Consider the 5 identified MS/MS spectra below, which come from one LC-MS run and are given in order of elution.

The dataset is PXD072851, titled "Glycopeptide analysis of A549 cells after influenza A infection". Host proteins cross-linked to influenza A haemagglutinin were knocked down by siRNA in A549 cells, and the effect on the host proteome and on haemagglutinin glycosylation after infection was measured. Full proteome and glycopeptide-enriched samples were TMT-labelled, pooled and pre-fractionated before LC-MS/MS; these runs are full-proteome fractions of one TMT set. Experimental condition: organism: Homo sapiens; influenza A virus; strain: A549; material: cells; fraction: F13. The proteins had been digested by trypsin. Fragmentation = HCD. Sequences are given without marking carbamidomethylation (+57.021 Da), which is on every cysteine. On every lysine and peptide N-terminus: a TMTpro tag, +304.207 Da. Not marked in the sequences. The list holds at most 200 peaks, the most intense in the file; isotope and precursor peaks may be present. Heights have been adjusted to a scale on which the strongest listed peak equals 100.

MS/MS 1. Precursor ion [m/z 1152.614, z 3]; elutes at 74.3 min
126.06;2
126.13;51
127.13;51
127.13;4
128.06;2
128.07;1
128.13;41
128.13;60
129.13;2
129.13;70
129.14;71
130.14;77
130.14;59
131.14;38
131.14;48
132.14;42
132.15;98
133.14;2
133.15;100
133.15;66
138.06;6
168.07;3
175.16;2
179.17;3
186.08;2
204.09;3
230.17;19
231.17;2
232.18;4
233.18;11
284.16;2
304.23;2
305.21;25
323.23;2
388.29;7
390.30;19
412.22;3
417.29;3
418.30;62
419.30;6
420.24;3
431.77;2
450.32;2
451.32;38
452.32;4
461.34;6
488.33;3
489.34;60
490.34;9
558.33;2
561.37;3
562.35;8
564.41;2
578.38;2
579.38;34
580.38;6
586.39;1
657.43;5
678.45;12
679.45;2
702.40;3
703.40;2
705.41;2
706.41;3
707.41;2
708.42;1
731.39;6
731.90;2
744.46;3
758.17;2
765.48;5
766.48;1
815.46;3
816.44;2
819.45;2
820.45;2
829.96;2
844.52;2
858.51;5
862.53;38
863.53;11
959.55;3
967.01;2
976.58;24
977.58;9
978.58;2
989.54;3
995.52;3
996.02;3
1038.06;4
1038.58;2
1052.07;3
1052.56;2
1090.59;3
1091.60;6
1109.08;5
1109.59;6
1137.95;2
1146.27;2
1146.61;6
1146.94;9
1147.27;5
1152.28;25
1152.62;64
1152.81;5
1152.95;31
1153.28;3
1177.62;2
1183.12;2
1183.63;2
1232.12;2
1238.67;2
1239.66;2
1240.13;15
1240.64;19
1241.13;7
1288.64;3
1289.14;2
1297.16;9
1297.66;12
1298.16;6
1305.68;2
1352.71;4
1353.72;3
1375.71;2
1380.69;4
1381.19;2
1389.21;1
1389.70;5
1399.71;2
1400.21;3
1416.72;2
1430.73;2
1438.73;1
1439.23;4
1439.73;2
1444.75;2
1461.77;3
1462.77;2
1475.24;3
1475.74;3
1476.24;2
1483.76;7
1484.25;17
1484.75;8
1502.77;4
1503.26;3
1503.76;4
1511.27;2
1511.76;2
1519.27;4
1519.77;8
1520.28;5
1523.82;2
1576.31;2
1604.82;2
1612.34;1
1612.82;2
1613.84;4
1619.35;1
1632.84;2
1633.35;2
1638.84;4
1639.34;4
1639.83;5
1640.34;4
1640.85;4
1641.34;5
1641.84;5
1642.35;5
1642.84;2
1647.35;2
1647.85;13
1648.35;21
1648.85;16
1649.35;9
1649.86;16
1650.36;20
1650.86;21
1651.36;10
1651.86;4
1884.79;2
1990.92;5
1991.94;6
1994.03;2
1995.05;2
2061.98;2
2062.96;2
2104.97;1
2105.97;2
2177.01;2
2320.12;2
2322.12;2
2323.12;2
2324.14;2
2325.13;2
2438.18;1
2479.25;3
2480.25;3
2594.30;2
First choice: LAPASNMTSQRPVSSTGINFDNPSVQK picked at isotope +1 (0.99)
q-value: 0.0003
Ion assignments: 126.13 reporter ion, 127.13 reporter ion, 127.13 reporter ion, 128.13 reporter ion, 128.13 reporter ion, 129.13 reporter ion, 129.13 reporter ion, 129.14 reporter ion, 130.14 reporter ion, 130.14 reporter ion, 131.14 reporter ion, 131.14 reporter ion, 132.14 reporter ion, 132.15 reporter ion, 133.14 reporter ion, 133.15 reporter ion, 133.15 reporter ion, 284.16 PVS internal, 305.21 tag ion, 390.30 a1, 412.22 PSVQ internal, 418.30 b1, 419.30 b1 iso1, 431.77 y5^2, 451.32 y1, 452.32 y1 iso1, 461.34 a2, 489.34 b2, 490.34 b2 iso1, 561.37 y2-H2O, 562.35 y2-NH3, 579.38 y2, 580.38 y2 iso1, 586.39 b3, 657.43 b4, 678.45 y3, 679.45 y3 iso1, 731.39 b11^2, 731.90 b11^2 iso1, 744.46 b5, 765.48 y4, 766.48 y4 iso1, 820.45 b13-H2O^2, 844.52 y5-H2O, 858.51 b6, 862.53 y5, 863.53 y5 iso1, 959.55 y6-NH3, 967.01 b16^2, 976.58 y6, 977.58 y6 iso1, 978.58 y6 iso2, 989.54 b7, 995.52 b17^2, 996.02 b17^2 iso1, 1052.07 b18^2, 1052.56 b18^2 iso1, 1090.59 b8, 1091.60 y7, 1109.08 b19^2, 1109.59 b19^2 iso1, 1146.27 precursor-H2O^3, 1146.61 precursor-NH3^3, 1146.94 precursor-NH3^3 iso1, 1147.27 precursor-NH3^3 iso2, 1152.28 precursor^3, 1152.62 precursor^3 iso1, 1152.95 precursor^3 iso2, 1153.28 precursor^3 iso3, 1177.62 b9, 1183.12 y19^2, 1183.63 y19^2 iso1, 1238.67 y8, 1239.66 y8 iso1, 1240.13 b21^2, 1240.64 b21^2 iso1, 1241.13 b21^2 iso2, 1288.64 b10-NH3, 1297.16 b22^2, 1297.66 b22^2 iso1, 1298.16 b22^2 iso2, 1305.68 b10, 1352.71 y9, 1353.72 y9 iso1, 1380.69 b24-NH3^2, 1381.19 b24-NH3^2 iso1, 1389.21 b24^2, 1389.70 b24^2 iso1, 1399.71 y23^2, 1400.21 y23^2 iso1, 1438.73 b25^2, 1439.23 b25^2 iso1, 1439.73 b25^2 iso2, 1444.75 b11-NH3, 1475.24 y25-NH3^2, 1475.74 y25-NH3^2 iso1, 1476.24 y25-NH3^2 iso2, 1483.76 y25^2, 1484.25 y25^2 iso1, 1484.75 y25^2 iso2, 1502.77 b26^2, 1503.26 b26^2 iso1, 1503.76 b26^2 iso2, 1519.27 y26^2, 1519.77 y26^2 iso1, 1520.28 y26^2 iso2, 2479.25 b21, 2480.25 b21 iso1

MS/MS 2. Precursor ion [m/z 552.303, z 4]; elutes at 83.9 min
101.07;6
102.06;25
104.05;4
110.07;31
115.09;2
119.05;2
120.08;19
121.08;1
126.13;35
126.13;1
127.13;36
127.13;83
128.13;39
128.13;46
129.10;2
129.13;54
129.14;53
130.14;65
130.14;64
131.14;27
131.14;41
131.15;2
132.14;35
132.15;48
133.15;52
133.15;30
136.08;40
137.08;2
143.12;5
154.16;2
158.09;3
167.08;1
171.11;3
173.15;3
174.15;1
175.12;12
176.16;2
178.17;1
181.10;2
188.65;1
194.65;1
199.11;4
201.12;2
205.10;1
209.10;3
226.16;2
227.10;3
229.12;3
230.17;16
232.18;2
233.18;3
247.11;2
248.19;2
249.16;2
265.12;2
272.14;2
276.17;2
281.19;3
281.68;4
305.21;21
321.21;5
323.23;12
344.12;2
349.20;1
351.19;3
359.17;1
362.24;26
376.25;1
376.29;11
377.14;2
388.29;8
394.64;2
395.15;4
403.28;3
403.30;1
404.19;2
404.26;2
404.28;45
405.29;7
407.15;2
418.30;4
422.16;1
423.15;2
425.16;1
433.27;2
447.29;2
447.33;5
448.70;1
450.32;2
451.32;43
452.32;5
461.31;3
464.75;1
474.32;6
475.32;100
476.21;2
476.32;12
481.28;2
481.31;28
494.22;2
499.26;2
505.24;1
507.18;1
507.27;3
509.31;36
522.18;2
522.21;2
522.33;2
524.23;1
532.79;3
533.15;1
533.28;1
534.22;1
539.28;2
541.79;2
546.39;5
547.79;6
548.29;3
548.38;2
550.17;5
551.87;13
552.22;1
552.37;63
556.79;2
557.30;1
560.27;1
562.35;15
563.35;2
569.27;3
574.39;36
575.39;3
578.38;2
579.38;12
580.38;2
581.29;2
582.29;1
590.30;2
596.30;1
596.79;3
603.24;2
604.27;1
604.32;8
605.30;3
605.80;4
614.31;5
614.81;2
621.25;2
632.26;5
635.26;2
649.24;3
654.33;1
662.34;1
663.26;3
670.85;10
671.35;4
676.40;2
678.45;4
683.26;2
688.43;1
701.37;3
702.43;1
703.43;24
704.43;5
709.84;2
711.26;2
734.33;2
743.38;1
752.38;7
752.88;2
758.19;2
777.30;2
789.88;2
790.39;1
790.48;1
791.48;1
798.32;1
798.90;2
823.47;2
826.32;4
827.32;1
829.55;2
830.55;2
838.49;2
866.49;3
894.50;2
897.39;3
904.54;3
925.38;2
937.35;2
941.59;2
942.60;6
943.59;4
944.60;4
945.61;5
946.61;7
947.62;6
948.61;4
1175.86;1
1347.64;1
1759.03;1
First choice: VAVEYLDPSPEVQK plus an aluminium ion in place of three protons (+23.958 Da), site not determined (0.90)
Ion assignments: 101.07 imm Q, 102.06 imm E, 126.13 reporter ion, 126.13 reporter ion, 127.13 reporter ion, 127.13 reporter ion, 128.13 reporter ion, 128.13 reporter ion, 129.13 reporter ion, 129.14 reporter ion, 130.14 reporter ion, 130.14 reporter ion, 131.14 reporter ion, 131.14 reporter ion, 131.15 reporter ion, 132.14 reporter ion, 132.15 reporter ion, 133.15 reporter ion, 133.15 reporter ion, 136.08 imm Y, 137.08 imm Y iso1, 143.12 AV-CO internal, 171.11 AV internal, 201.12 VE-CO internal, 226.16 y1^2, 229.12 VE internal, 281.68 y2-NH3^2, 305.21 tag ion, 376.29 a1, 404.28 b1, 405.29 b1 iso1, 447.33 a2, 451.32 y1, 452.32 y1 iso1, 464.75 y5^2, 475.32 b2, 476.32 b2 iso1, 499.26 y6-H2O^2, 534.22 PSPE[Cation:Al]V internal, 546.39 a3, 556.79 y7^2, 557.30 y7^2 iso1, 562.35 y2-NH3, 563.35 y2-NH3 iso1, 574.39 b3, 575.39 b3 iso1, 579.38 y2, 580.38 y2 iso1, 605.30 y8-H2O^2, 605.80 y8-NH3^2, 614.31 y8^2, 614.81 y8^2 iso1, 662.34 y9-NH3^2, 670.85 y9^2, 671.35 y9^2 iso1, 678.45 y3, 703.43 b4, 704.43 b4 iso1, 743.38 y10-H2O^2, 752.38 y10^2, 752.88 y10^2 iso1, 866.49 b5

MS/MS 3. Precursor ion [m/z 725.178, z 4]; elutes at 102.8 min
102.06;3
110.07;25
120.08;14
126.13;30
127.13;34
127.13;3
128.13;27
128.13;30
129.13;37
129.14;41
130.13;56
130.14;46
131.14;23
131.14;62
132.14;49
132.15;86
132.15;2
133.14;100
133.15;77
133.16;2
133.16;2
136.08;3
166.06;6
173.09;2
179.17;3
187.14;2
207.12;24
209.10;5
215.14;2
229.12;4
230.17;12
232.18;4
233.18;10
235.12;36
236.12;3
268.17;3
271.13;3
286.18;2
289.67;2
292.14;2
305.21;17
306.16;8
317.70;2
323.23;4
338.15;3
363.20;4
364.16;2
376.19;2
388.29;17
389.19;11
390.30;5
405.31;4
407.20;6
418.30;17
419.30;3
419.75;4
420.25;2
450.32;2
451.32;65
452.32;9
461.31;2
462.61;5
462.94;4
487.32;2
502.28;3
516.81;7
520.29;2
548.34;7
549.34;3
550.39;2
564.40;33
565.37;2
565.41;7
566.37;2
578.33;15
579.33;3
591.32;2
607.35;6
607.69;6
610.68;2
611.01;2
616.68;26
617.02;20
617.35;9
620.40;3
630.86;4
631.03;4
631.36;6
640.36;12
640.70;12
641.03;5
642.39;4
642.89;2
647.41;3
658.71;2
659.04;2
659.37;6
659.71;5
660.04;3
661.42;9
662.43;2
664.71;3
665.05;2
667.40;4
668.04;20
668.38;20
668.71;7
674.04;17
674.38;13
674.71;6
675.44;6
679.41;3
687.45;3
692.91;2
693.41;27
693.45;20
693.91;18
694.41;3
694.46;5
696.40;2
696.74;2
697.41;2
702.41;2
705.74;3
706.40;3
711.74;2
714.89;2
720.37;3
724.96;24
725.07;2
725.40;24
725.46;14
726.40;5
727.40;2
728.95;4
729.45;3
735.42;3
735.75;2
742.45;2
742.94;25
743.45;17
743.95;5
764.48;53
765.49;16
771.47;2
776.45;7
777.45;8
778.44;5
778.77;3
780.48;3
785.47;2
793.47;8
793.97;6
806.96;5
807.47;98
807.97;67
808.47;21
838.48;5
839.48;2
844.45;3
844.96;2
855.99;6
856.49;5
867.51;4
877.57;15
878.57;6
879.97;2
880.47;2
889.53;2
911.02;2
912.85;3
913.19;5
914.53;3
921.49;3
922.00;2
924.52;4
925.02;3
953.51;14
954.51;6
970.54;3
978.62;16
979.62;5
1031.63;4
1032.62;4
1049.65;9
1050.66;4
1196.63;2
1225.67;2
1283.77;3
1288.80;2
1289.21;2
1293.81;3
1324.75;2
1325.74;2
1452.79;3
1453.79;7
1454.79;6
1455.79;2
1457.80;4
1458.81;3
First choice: LCFLDKVEPHATIAEIK picked at isotope +1 (0.99)
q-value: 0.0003
Ion assignments: 102.06 imm E, 110.07 imm H, 120.08 imm F, 126.13 reporter ion, 127.13 reporter ion, 127.13 reporter ion, 128.13 reporter ion, 128.13 reporter ion, 129.13 reporter ion, 129.14 reporter ion, 130.13 reporter ion, 130.14 reporter ion, 131.14 reporter ion, 131.14 reporter ion, 132.14 reporter ion, 132.15 reporter ion, 132.15 reporter ion, 133.14 reporter ion, 133.15 reporter ion, 133.16 reporter ion, 173.09 AT internal, 187.14 TI-CO internal, 207.12 PH-CO internal, 209.10 HA internal, 215.14 TI internal, 229.12 LD internal, 235.12 PH internal, 236.12 PH internal iso1, 268.17 ATI-H2O internal, 286.18 ATI internal, 305.21 tag ion, 306.16 PHA internal, 364.16 EPH internal, 376.19 FLD internal, 390.30 a1, 407.20 PHAT internal, 418.30 b1, 419.30 b1 iso1, 451.32 y1, 452.32 y1 iso1, 516.81 y7-NH3^2, 520.29 PHATI internal, 548.34 DK internal, 549.34 DK internal iso1, 564.40 y2, 565.41 y2 iso1, 578.33 b2, 579.33 b2 iso1, 591.32 PHATIA internal, 616.68 b10^3, 617.02 b10^3 iso1, 617.35 b10^3 iso2, 640.36 b11^3, 640.70 b11^3 iso1, 641.03 b11^3 iso2, 642.39 y9^2, 642.89 y9^2 iso1, 647.41 DKV internal, 661.42 LDK internal, 662.43 LDK internal iso1, 674.04 b12^3, 674.38 b12^3 iso1, 674.71 b12^3 iso2, 675.44 y3-H2O, 693.41 b6^2, 693.45 y3, 693.91 b6^2 iso1, 694.41 b6^2 iso2, 694.46 y3 iso1, 711.74 b13^3, 735.42 b14^3, 735.75 b14^3 iso1, 742.94 b7^2, 743.45 b7^2 iso1, 743.95 b7^2 iso2, 764.48 y4, 765.49 y4 iso1, 776.45 DKVE internal, 777.45 DKVE internal iso1, 807.47 b8^2, 807.97 b8^2 iso1, 808.47 b8^2 iso2, 838.48 b4, 839.48 b4 iso1, 855.99 b9^2, 856.49 b9^2 iso1, 877.57 y5, 878.57 y5 iso1, 924.52 b10^2, 925.02 b10^2 iso1, 953.51 b5, 954.51 b5 iso1, 978.62 y6, 979.62 y6 iso1, 1049.65 y7, 1050.66 y7 iso1, 1283.77 y9

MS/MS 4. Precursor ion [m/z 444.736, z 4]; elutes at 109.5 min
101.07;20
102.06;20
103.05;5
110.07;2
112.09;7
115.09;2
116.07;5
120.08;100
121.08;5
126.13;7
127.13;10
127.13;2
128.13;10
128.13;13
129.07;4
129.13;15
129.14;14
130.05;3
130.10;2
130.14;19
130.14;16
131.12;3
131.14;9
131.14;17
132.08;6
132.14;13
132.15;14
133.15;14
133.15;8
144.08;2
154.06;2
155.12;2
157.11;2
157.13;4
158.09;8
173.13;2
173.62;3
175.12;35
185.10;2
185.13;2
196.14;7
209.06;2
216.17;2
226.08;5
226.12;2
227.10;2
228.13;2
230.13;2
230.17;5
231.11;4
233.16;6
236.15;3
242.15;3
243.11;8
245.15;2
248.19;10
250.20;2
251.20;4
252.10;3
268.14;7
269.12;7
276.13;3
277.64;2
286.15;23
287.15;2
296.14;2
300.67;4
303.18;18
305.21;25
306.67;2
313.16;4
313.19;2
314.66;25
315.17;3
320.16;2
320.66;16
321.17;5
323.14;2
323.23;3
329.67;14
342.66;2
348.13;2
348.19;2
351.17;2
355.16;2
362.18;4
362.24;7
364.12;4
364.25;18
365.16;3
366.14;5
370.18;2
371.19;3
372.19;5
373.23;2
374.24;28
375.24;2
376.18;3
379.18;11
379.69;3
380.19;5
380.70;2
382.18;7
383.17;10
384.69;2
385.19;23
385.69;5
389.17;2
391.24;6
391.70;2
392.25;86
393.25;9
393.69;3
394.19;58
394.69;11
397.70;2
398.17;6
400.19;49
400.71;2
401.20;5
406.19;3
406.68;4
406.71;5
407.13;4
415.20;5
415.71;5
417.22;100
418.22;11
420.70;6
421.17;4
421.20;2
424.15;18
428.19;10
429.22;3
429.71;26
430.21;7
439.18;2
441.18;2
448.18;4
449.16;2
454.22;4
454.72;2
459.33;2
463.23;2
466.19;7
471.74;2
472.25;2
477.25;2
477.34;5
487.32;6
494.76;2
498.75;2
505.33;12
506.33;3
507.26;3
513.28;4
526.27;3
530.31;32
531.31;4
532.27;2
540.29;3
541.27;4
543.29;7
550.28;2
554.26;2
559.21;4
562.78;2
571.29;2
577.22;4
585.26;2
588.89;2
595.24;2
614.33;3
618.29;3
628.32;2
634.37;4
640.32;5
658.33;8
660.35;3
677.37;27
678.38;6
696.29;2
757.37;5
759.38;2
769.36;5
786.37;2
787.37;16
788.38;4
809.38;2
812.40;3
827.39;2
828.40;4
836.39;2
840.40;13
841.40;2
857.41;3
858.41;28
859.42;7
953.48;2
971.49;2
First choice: SLEEAIQFINQR with an aluminium ion in place of three protons (+23.958 Da) (unlocalised) (0.90)
Ion assignments: 101.07 imm Q, 102.06 imm E, 112.09 imm R-NH3, 120.08 imm F, 121.08 imm F iso1, 126.13 reporter ion, 127.13 reporter ion, 127.13 reporter ion, 128.13 reporter ion, 128.13 reporter ion, 129.13 reporter ion, 129.14 reporter ion, 130.14 reporter ion, 130.14 reporter ion, 131.14 reporter ion, 131.14 reporter ion, 132.14 reporter ion, 132.15 reporter ion, 133.15 reporter ion, 133.15 reporter ion, 157.11 y1-H2O, 157.13 AI-CO internal, 158.09 y1-NH3, 175.12 y1, 185.13 AI internal, 228.13 IN internal, 243.11 NQ internal, 276.13 QF internal, 286.15 y2-NH3, 287.15 y2-NH3 iso1, 303.18 y2, 305.21 tag ion, 313.19 AIQ internal, 364.25 a1, 392.25 b1, 393.25 b1 iso1, 400.19 y3-NH3, 401.20 y3-NH3 iso1, 417.22 y3, 418.22 y3 iso1, 477.34 a2, 487.32 b2-H2O, 505.33 b2, 506.33 b2 iso1, 513.28 y4-NH3, 530.31 y4, 531.31 y4 iso1, 640.32 b3-H2O, 658.33 b3, 660.35 y5-NH3, 677.37 y5, 678.38 y5 iso1, 759.38 a4, 769.36 b4-H2O, 787.37 b4, 788.38 b4 iso1, 840.40 b5-H2O, 841.40 b5-H2O iso1, 858.41 b5, 859.42 b5 iso1, 953.48 b6-H2O, 971.49 b6

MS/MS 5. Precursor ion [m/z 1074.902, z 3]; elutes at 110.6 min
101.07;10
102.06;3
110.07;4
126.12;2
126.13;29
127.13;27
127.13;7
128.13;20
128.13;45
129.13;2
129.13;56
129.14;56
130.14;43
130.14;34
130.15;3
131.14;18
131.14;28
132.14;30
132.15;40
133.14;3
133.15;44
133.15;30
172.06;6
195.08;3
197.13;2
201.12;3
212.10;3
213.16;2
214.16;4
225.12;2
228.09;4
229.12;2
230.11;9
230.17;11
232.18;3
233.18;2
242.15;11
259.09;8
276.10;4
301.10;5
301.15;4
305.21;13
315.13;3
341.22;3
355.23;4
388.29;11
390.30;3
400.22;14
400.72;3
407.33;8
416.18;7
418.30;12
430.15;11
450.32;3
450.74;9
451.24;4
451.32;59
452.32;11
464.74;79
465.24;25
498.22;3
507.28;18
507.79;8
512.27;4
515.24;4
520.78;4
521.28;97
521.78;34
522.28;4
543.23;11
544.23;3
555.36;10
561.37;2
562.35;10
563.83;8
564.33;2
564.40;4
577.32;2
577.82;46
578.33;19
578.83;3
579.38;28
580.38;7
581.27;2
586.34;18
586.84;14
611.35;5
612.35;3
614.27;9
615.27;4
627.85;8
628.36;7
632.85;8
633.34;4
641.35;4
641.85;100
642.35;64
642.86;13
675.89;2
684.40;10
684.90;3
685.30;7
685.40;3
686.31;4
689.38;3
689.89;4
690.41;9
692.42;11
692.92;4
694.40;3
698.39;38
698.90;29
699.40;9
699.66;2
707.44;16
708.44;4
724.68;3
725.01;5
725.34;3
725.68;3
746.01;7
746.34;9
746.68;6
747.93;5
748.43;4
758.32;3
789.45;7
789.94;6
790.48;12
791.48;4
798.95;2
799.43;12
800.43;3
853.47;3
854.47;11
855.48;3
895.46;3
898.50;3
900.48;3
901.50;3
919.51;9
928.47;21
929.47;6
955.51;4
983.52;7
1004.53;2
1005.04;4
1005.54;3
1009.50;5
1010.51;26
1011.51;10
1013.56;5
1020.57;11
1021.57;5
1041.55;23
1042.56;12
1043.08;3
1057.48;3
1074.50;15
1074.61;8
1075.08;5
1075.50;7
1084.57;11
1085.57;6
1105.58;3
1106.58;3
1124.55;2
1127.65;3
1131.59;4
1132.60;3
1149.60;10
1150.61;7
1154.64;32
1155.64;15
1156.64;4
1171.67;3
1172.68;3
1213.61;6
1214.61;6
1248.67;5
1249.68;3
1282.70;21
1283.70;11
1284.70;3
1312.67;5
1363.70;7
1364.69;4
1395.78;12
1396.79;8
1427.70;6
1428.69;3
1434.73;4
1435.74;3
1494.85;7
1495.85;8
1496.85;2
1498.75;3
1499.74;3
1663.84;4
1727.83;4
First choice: LHEDELLQLVTQADVETEM[Oxidation]QQK picked at isotope +1 (0.99)
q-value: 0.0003
Ion assignments: 101.07 imm Q, 102.06 imm E, 110.07 imm H, 126.12 reporter ion, 126.13 reporter ion, 127.13 reporter ion, 127.13 reporter ion, 128.13 reporter ion, 128.13 reporter ion, 129.13 reporter ion, 129.13 reporter ion, 129.14 reporter ion, 130.14 reporter ion, 130.14 reporter ion, 130.15 reporter ion, 131.14 reporter ion, 131.14 reporter ion, 132.14 reporter ion, 132.15 reporter ion, 133.14 reporter ion, 133.15 reporter ion, 133.15 reporter ion, 201.12 VT internal, 212.10 TQ-H2O internal, 213.16 LV internal, 214.16 LQ-CO internal, 229.12 VE internal, 230.11 TQ internal, 242.15 LQ internal, 276.10 M[Oxidation]Q internal, 301.15 TQA internal, 305.21 tag ion, 315.13 QAD internal, 341.22 QLV internal, 355.23 LLQ internal, 390.30 a1, 400.22 b4^2, 400.72 b4^2 iso1, 416.18 TQAD internal, 418.30 b1, 451.32 y1, 452.32 y1 iso1, 464.74 b5^2, 465.24 b5^2 iso1, 512.27 b6-H2O^2, 521.28 b6^2, 521.78 b6^2 iso1, 522.28 b6^2 iso2, 555.36 b2, 561.37 y2-H2O, 562.35 y2-NH3, 577.82 b7^2, 578.33 b7^2 iso1, 578.83 b7^2 iso2, 579.38 y2, 580.38 y2 iso1, 632.85 b8-H2O^2, 641.85 b8^2, 642.35 b8^2 iso1, 642.86 b8^2 iso2, 684.40 b3, 685.40 b3 iso1, 689.38 b9-H2O^2, 689.89 b9-NH3^2, 690.41 y3-NH3, 698.39 b9^2, 698.90 b9^2 iso1, 699.40 b9^2 iso2, 707.44 y3, 708.44 y3 iso1, 747.93 b10^2, 748.43 b10^2 iso1, 789.45 b11-H2O^2, 789.94 b11-H2O^2 iso1, 790.48 y4-CH4SO, 791.48 y4-CH4SO iso1, 799.43 b4, 800.43 b4 iso1, 853.47 b12-H2O^2, 854.47 y4, 855.48 y4 iso1, 900.48 a5, 919.51 y5-CH4SO, 928.47 b5, 929.47 b5 iso1, 955.51 b14^2, 983.52 y5, 1013.56 a6, 1020.57 y6-CH4SO, 1021.57 y6-CH4SO iso1, 1041.55 b6, 1042.56 b6 iso1, 1084.57 y6, 1085.57 y6 iso1, 1149.60 y7-CH4SO, 1150.61 y7-CH4SO iso1, 1154.64 b7, 1155.64 b7 iso1, 1156.64 b7 iso2, 1213.61 y7, 1214.61 y7 iso1, 1248.67 y8-CH4SO, 1249.68 y8-CH4SO iso1, 1282.70 b8, 1283.70 b8 iso1, 1284.70 b8 iso2, 1312.67 y8, 1363.70 y9-CH4SO, 1395.78 b9, 1396.79 b9 iso1, 1427.70 y9, 1494.85 b10, 1495.85 b10 iso1, 1496.85 b10 iso2, 1498.75 y10, 1499.74 y10 iso1, 1663.84 y12-CH4SO